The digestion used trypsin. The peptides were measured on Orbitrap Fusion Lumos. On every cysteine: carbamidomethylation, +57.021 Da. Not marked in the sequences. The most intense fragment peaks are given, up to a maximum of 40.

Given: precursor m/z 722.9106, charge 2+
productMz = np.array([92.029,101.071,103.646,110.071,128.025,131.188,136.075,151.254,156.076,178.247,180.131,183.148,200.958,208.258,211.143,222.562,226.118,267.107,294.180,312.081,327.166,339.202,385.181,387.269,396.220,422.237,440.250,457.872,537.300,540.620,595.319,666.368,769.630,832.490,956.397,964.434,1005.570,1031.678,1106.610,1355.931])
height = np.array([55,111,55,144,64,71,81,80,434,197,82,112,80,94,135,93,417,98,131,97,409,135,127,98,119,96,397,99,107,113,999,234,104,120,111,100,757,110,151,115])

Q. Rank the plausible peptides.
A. IPQTPLTVPLTQH
Posterior probability: 99%

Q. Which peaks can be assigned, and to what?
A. 156.076 y(1); 385.181 y(3); 595.319 y(5); 1005.570 y(9); 1106.610 y(10); 666.368 y(12)^2; 211.143 b(2); 339.202 b(3); 440.250 b(4); 537.300 b(5); 267.107 y(2)-NH3; 422.237 b(4)-H2O; 832.490 b(8)-H2O; 183.148 a(2); 226.118 internal PQ; 327.166 internal PQT; 101.071 imm(Q); 110.071 imm(H)